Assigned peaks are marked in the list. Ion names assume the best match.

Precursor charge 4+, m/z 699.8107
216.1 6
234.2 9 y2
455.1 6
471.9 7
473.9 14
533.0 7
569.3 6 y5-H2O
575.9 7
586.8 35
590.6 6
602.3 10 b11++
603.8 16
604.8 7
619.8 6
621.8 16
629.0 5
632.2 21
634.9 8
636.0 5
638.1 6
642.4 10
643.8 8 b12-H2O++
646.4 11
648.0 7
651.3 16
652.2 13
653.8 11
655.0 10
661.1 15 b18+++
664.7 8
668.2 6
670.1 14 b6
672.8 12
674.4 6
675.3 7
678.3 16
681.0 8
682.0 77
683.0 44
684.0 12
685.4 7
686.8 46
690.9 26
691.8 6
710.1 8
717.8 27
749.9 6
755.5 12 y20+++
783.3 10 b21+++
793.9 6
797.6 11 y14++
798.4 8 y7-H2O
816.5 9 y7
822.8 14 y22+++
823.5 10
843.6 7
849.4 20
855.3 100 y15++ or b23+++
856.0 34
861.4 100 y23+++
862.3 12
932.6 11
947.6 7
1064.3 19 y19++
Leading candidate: SQDSDHPPSHDTQPGEHQKTHTDSK
Posterior probability: 99%
Competing matches: nothing close
PTMs: none; Chemical formula: C113H170N38O46; Theoretical neutral mass: 2795.2131 Da; Error: +0.2 ppm; Bond coverage: 8 of 24; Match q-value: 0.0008

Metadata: Experimental condition: run type: standard; material: synthetic tryptic peptide pool. These are CID spectra acquired on Orbitrap Fusion ETD. Fragment tolerance: 0.5 m/z. These are synthetic peptides, not a digest.